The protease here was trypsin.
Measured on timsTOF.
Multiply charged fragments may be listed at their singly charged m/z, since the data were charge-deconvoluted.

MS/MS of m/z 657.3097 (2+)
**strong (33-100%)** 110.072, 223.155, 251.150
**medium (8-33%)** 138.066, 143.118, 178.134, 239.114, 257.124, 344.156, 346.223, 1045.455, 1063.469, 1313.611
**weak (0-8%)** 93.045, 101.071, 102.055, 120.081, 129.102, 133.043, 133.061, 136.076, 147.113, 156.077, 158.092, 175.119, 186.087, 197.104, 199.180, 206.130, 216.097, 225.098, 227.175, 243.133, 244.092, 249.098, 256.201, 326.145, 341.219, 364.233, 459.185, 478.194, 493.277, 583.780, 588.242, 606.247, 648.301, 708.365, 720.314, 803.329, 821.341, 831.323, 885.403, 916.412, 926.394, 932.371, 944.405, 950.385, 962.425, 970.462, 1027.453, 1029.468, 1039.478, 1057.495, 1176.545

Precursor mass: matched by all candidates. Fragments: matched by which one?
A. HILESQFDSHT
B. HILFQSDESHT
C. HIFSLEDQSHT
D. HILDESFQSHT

The peptide is HILESQFDSHT (A). For the b and y ions, the match counts are 14 for A, 10 for B, 8 for C and 9 for D.

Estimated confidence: secure
Fragment matches:
- imm. Q, 101.071
- y1-H2O, 102.055
- imm. H, 110.072
- imm. F, 120.081
- int SH-CO, 197.104
- int IL-CO, 199.180
- int SQ, 216.097
- a2, 223.155
- int SH, 225.098
- int IL, 227.175
- y2-H2O, 239.114
- int LE, 243.133
- b2, 251.150
- y2, 257.124
- y3-H2O, 326.145
- y3, 344.156
- b3-H2O, 346.223
- b3, 364.233
- y4, 459.185
- int SQFD, 478.194
- b4, 493.277
- y5-H2O, 588.242
- y5, 606.247
- prec-H2O++, 648.301
- b6, 708.365
- y7-H2O, 803.329
- y7, 821.341
- y8-H2O, 932.371
- y8, 950.385
- b8, 970.462
- b9-H2O, 1039.478
- y9-H2O, 1045.455
- b9, 1057.495
- y9, 1063.469
- y10, 1176.545
- prec, 1313.611